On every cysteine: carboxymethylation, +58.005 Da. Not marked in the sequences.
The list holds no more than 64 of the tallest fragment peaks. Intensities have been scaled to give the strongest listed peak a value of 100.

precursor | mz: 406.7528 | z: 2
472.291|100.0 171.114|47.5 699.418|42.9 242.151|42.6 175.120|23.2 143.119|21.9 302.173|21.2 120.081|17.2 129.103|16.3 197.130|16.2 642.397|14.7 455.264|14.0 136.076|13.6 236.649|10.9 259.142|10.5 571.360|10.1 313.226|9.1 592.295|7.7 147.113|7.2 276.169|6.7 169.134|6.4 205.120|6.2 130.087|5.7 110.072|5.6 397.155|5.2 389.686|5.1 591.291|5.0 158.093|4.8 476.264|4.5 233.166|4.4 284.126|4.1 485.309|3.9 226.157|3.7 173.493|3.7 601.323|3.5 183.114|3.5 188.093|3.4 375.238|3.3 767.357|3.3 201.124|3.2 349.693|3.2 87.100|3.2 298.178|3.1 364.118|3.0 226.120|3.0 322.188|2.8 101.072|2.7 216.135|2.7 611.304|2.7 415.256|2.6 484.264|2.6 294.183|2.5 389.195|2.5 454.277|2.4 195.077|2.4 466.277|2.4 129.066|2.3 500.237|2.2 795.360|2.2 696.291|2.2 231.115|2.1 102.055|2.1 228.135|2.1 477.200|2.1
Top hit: LGAVPVTR (high)
Modifications: none | Calculated monoisotopic mass: 811.4916 Da | Precursor error: -0.7 ppm | Matched intensity: 65% | Bond coverage: 7 of 7 | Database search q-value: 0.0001 | Source protein: GTPase IMAP family member 1 (Gimap1, P70224) | Species: Mus musculus | Neutral mass: 811.491 Da
Peak assignments: y4 at 472.29; b2 at 171.11; y7 at 699.42; b3 at 242.15; y1 at 175.12; a2 at 143.12; internal VP at 197.13; y6 at 642.40; y4-NH3 at 455.26; y4²⁺ at 236.65; y2-NH3 at 259.14; y5 at 571.36; y2 at 276.17; internal VP-CO at 169.13; y1-NH3 at 158.09; internal VT-H2O at 183.11; y3 at 375.24; internal VT at 201.12; internal PVT at 298.18; internal GA-CO at 101.07; y4-H2O at 454.28; internal GA at 129.07; y4-NH3²⁺ at 228.14

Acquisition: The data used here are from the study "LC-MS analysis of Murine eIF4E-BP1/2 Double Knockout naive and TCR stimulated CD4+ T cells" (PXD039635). Taxonomy: Mus musculus. Recorded for this sample: material: CD4+ T cells. The protease here was trypsin. Instrument used: Orbitrap Fusion.